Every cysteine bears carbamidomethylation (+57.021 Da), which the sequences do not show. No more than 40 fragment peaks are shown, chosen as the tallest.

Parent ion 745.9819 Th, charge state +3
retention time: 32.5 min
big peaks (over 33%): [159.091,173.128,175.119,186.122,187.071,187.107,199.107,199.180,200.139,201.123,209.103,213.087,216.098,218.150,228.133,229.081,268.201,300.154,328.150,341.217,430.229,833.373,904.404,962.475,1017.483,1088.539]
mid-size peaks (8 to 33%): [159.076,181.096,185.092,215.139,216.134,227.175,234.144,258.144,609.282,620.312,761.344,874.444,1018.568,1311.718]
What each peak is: 234.14 y2, 609.28 y7, 833.37 y9, 904.40 y10, 1017.48 y11, 1088.54 y12, 229.08 b2, 328.15 b3, 216.13 y2-H2O, 300.15 a3
Best hit: (ac)-ADVEDGEETCALASHSGSSGSK (confidence 0.90)
Precursor mass error: +0.2 ppm; Share of listed intensity explained: 25%; Bonds covered: 8 of 21; Protein match: RING-box protein 2 (RNF7, Q9UBF6); Residues: 2-23; Species: Homo sapiens; Residues whose order the peaks leave open: A1-D2, E4-C10, S14-H15, S16-G20, S21-K22

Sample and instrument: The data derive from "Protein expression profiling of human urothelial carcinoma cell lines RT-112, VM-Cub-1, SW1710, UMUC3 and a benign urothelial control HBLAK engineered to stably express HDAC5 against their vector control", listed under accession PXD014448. The sample was prepared from Homo sapiens. Experimental condition: strain: UM-UC-3; material: cultured cells; genotype: HDAC5 overexpression (lentiviral); health: urothelial carcinoma; medium: DMEM GlutaMAX with 10% fetal calf serum. Digested with trypsin. Tandem mass spectra were obtained on Q Exactive by means of HCD fragmentation.